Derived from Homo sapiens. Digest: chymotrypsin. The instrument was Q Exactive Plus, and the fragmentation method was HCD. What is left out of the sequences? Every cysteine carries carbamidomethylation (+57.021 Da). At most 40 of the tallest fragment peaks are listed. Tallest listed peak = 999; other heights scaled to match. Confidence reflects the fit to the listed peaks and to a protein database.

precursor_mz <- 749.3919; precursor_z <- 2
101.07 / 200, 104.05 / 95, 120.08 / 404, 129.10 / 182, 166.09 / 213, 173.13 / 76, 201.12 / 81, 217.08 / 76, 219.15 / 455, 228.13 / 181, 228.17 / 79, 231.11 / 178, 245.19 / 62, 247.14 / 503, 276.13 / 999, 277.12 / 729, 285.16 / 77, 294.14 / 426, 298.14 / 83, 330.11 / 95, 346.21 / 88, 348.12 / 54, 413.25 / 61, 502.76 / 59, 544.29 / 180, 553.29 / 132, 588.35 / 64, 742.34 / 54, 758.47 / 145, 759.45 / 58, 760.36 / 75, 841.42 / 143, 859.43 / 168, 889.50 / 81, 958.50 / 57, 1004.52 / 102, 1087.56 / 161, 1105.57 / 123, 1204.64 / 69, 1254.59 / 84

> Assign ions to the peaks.
101.07 -> imm(Q), 104.05 -> imm(M), 120.08 -> imm(F), 166.09 -> y1, 173.13 -> int TV-CO, 201.12 -> int TV, 217.08 -> int DT, 219.15 -> a2, 228.13 -> int VQ, 228.17 -> int VK, 247.14 -> b2, 276.13 -> y2-H2O, 277.12 -> y2-NH3, 285.16 -> int NGI, 294.14 -> y2, 330.11 -> int MDT-H2O, 346.21 -> b3, 348.12 -> int MDT, 413.25 -> int KNGI, 502.76 -> b9 2+, 544.29 -> b10-H2O 2+, 553.29 -> b10 2+, 588.35 -> b5, 889.50 -> b8, 1004.52 -> b9, 1087.56 -> b10-H2O, 1105.57 -> b10, 1204.64 -> b11

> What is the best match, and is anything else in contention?
VFVKNGIMDTVQF (prob. 0.99)

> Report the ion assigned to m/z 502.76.
m/z 502.76: b9 2+, the first 9 residues (VFVKNGIMD), charge 2+.

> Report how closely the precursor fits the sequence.
Using the theoretical m/z of 749.3921, one obtains an error of -0.3 ppm.